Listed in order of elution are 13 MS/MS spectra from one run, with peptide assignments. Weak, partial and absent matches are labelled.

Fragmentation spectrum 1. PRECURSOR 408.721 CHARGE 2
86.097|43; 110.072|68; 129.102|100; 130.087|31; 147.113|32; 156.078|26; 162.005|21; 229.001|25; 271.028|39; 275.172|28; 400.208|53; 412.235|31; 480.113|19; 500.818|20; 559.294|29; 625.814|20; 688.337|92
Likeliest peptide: KEFHGAK (99%)
Monoisotopic mass: 815.4290 Da | Bonds covered: 5 of 6 | Neutral mass: 815.427 Da | Termini: one end was not made by the enzyme | Order not shown by the fragments: G5-A6
Fragment assignments: immonium H at 110.072, y1-H2O at 129.102, y1-NH3 at 130.087, y1 at 147.113, y3 at 275.172, p-NH3(2+) at 400.208, y4 at 412.235, y5 at 559.294, y6 at 688.337

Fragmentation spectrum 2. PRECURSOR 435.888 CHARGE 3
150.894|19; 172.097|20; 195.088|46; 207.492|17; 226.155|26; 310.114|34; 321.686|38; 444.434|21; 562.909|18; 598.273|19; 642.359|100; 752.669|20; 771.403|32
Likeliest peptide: GHDPKEPEQLR (85%); or other (15%)
Monoisotopic mass: 1304.6473 Da | Bonds covered: 4 of 10 | Neutral mass: 1304.642 Da | Termini: one end was not made by the enzyme | Order not shown by the fragments: G1-H2, P4-K5, P7-R11
Fragment assignments: b2 at 195.088, internal PK at 226.155, b3 at 310.114, y5(2+) at 321.686, y5 at 642.359, y6 at 771.403

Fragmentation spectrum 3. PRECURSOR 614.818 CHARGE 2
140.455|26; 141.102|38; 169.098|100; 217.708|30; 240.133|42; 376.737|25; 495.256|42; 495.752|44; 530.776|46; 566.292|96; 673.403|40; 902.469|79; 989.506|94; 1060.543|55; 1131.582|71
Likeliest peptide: PAASGGDKEAVAR (90%)
Monoisotopic mass: 1227.6208 Da | Bonds covered: 5 of 12 | Neutral mass: 1227.621 Da | Termini: one end was not made by the enzyme | Order not shown by the fragments: G5-D7, K8-R13
Fragment assignments: a2 at 141.102, b2 at 169.098, b3 at 240.133, y10(2+) at 495.256, y11(2+) at 530.776, y12(2+) at 566.292, y6 at 673.403, y9 at 902.469, y10 at 989.506, y11 at 1060.543, y12 at 1131.582

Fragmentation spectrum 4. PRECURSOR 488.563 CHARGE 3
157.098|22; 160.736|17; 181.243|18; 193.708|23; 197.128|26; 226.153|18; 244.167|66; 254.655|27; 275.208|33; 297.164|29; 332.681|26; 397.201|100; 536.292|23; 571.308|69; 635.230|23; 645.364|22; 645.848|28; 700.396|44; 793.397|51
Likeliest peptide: ADPLSADYQPETR picked at isotope +1 (25%); or other (75%)
Neutral mass: 1462.667 Da (M+1 peak)
Fragment assignments: b4 at 397.201, y6 at 793.397

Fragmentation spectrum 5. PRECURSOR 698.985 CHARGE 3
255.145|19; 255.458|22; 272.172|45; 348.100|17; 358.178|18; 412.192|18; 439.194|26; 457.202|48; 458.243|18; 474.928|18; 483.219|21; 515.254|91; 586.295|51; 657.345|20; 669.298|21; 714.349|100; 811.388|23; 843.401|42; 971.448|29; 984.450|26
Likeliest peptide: GEGAAAPGEQAGGAGAEGAAGGEPR (90%)
Monoisotopic mass: 2093.9362 Da | Bonds covered: 8 of 24 | Neutral mass: 2093.933 Da | Termini: one end was not made by the enzyme | Order not shown by the fragments: G1-A6, P7-A14, G15-A16, G18-A19, G22-E23, P24-R25
Fragment assignments: y2-NH3 at 255.145, y2 at 272.172, b6-H2O at 439.194, b6 at 457.202, y4 at 458.243, internal PGEQA at 483.219, y5 at 515.254, y6 at 586.295, y8 at 714.349, y9 at 843.401, y11 at 971.448

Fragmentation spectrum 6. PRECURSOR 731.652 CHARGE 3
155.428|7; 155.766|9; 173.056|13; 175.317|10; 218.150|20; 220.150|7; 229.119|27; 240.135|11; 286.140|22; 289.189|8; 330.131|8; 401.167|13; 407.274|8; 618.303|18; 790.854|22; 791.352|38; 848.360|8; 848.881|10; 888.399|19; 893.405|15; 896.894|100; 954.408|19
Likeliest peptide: GDLDPDDREEGTSSTAEEAAK (90%)
Monoisotopic mass: 2191.9353 Da | Bonds covered: 6 of 20 | Neutral mass: 2191.934 Da | Termini: one end was not made by the enzyme | Order not shown by the fragments: G1-D2, P5-D6, D7-E18, A20-K21
Fragment assignments: b2 at 173.056, y2 at 218.150, internal DL at 229.119, b3 at 286.140, y3 at 289.189, internal AEE at 330.131, b4 at 401.167, y15(2+) at 790.854, y15(2+) 13C at 791.352, y17(2+) at 896.894, y18(2+) at 954.408

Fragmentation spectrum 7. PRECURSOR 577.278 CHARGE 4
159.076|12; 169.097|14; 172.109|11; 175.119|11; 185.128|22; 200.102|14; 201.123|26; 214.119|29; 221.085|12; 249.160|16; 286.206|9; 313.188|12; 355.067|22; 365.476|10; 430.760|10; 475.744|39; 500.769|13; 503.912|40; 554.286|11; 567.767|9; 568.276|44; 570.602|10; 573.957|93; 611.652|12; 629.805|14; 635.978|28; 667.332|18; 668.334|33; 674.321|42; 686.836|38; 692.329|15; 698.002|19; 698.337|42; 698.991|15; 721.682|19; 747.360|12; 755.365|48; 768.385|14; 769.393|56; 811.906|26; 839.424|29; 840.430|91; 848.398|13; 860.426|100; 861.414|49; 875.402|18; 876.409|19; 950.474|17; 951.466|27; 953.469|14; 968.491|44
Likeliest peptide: AAAADGEPLHNEEERAGAGQVGR picked at isotope +1 (99%)
Monoisotopic mass: 2304.0843 Da | Bonds covered: 10 of 22 | Neutral mass: 2305.083 Da (M+1 peak) | Order not shown by the fragments: G6-E7, N11-E13, E14-G22
Fragment assignments: y1 at 175.119, internal AGA at 200.102, b3 at 214.119, y10(2+) at 500.769, y14(3+) at 503.912, y16(3+) at 573.957, y18(3+) at 635.978, y19(3+) at 674.321, y13(2+) at 686.836, y20(3+) at 698.002, y20(3+) 13C at 698.337, y21(3+) at 721.682, y14(2+) at 755.365, y15(2+) at 811.906, y16(2+) at 860.426, y18(2+) at 953.469

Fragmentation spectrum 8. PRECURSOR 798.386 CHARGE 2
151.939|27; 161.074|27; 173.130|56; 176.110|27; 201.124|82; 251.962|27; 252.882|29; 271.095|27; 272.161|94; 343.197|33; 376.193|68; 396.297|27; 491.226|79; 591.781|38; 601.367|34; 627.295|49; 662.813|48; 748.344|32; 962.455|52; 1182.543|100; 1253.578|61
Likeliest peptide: SLAAAGYDVEKN(+0.98)NSR (98%)
Monoisotopic mass: 1594.7587 Da | Bonds covered: 7 of 14 | Neutral mass: 1594.757 Da | Order not shown by the fragments: S1-L2, G6-Y7, D8-K11, N13-R15
Fragment assignments: a2 at 173.130, b2 at 201.124, b3 at 272.161, b4 at 343.197, y3 at 376.193, y4 at 491.226, y10(2+) at 591.781, y11(2+) at 627.295, y12(2+) at 662.813, y8 at 962.455, y10 at 1182.543, y11 at 1253.578

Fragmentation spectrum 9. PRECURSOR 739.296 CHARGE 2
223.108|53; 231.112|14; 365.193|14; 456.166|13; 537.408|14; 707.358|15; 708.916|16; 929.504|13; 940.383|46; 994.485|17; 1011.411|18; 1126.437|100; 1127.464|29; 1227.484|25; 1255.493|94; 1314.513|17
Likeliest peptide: YGDFRADDADEFG (90%)
Monoisotopic mass: 1476.5794 Da | Bonds covered: 5 of 12 | Neutral mass: 1476.577 Da | Termini: one end was not made by the enzyme | Order not shown by the fragments: G2-D8, F12-G13
Fragment assignments: y2 at 223.108, b8 at 940.383, b9 at 1011.411, b10 at 1126.437, a11 at 1227.484, b11 at 1255.493, y12 at 1314.513

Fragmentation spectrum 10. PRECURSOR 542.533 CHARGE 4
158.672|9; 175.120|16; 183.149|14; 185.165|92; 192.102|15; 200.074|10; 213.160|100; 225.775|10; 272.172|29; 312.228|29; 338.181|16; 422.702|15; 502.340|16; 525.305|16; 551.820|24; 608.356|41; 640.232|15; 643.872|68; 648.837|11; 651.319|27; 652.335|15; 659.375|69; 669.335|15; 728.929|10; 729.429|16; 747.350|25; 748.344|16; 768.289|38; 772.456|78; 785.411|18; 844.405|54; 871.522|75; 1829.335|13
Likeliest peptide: DSGHGGEAGLALTRDDITLLR (90%)
Monoisotopic mass: 2166.1029 Da | Bonds covered: 8 of 20 | Neutral mass: 2166.103 Da | Termini: one end was not made by the enzyme | Order not shown by the fragments: D1-E7, T13-I17, T18-L20
Fragment assignments: y1 at 175.120, y4 at 502.340, y9(2+) at 551.820, y10(2+) at 608.356, b7 at 640.232, y11(2+) at 643.872, y13(2+) at 728.929, y13(2+) 13C at 729.429, b9 at 768.289

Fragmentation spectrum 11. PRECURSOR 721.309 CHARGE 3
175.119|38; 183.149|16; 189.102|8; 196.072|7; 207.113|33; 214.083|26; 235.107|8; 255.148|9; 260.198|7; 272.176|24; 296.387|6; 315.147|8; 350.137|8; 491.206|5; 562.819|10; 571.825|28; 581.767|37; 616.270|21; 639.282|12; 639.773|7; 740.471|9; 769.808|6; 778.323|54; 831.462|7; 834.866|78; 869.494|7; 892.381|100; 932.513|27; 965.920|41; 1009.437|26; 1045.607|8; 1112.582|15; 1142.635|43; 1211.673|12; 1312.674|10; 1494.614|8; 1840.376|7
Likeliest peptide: GSSFDLDYDFQRDYYDR (99%)
Monoisotopic mass: 2160.9025 Da | Bonds covered: 9 of 16 | Neutral mass: 2160.905 Da | Termini: one end was not made by the enzyme | Order not shown by the fragments: G1-S2, D7-Y8, F10-D13, Y14-D16
Fragment assignments: y1 at 175.119, internal SF-CO at 207.113, b3-H2O at 214.083, internal SF at 235.107, internal SFD at 350.137, y8(2+) at 581.767, y4 at 616.270, y9(2+) at 639.282, y11-NH3(2+) at 769.808, y11(2+) at 778.323, y12(2+) at 834.866, y13(2+) at 892.381, y14(2+) at 965.920, y15(2+) at 1009.437

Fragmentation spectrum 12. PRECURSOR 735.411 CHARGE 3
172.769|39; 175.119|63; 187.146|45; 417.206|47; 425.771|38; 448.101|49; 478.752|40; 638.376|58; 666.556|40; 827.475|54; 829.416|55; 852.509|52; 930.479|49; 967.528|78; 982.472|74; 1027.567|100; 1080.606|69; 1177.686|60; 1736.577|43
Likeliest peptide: KGQWLTLEAPLDTINVHLR (90%)
Monoisotopic mass: 2203.2113 Da | Bonds covered: 7 of 18 | Neutral mass: 2203.211 Da | Termini: one end was not made by the enzyme | Order not shown by the fragments: K1-L7, E8-A9, T13-I14, N15-L18
Fragment assignments: y1 at 175.119, y5 at 638.376, b7 at 827.475, y7 at 852.509, y8 at 967.528, b9 at 1027.567, y9 at 1080.606, y10 at 1177.686

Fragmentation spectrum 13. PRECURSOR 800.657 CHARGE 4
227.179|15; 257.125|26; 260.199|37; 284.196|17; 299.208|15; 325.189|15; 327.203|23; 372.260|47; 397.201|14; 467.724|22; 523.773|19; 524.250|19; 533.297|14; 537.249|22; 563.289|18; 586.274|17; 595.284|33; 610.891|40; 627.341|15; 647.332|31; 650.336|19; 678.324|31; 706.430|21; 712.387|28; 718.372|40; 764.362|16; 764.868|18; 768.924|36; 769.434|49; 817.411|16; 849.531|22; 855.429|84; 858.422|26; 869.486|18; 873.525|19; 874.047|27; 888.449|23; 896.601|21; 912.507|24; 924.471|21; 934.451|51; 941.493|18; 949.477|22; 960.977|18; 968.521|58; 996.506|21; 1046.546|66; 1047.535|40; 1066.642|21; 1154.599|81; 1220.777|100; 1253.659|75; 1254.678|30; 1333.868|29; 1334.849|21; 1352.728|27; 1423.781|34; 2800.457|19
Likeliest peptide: AANPAKHEDPSAWSTVLAVVWLHANGTDLK picked at isotope +1 (90%)
Monoisotopic mass: 3197.6258 Da | Bonds covered: 15 of 29 | Neutral mass: 3198.599 Da (M+1 peak) | Order not shown by the fragments: A1-N3, P4-D9, P10-A12, S14-V16, G26-D28, L29-K30
Fragment assignments: b3 at 257.125, y2 at 260.199, internal VLA at 284.196, b9(2+) at 467.724, y5 at 533.297, b12-H2O(2+) at 586.274, b12(2+) at 595.284, y11(2+) at 627.341, y6 at 647.332, internal PAKHED at 678.324, y13(2+) at 712.387, y7 at 718.372, y14(2+) at 768.924, y8 at 855.429, b17(2+) at 888.449, y17(2+) at 912.507, b9 at 934.451, y9 at 968.521, y10 at 1154.599, y11 at 1253.659, y12 at 1352.728, y13 at 1423.781

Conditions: Species: Mus musculus. The digestion used trypsin. These are HCD spectra acquired on Orbitrap Exploris 480.